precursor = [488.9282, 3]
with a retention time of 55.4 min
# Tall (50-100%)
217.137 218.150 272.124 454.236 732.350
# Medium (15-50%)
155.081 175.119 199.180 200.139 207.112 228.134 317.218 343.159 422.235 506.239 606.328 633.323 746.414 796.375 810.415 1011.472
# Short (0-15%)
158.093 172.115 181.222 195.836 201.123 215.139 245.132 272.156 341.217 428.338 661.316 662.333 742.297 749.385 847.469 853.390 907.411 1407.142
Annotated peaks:
y8	1011.472
y6	796.375
b2	228.134
y8^2+	506.239
y5	633.323
a2	200.139
y7-17	907.411
b3	341.217
Best match: VQLLSQYDNEKK
Certainty: 0.90
Theoretical neutral mass: 1463.7620 Da
Precursor mass error: +0.5 ppm
Matched intensity: 17%
Bonds covered: 5 of 11
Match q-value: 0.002
Residues the ladder does not order: V1-Q2, S5-Q6, D8-K12

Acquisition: This sample is of Mus musculus origin. Protease used: trypsin. Acquired on Orbitrap Exploris 480 with HCD.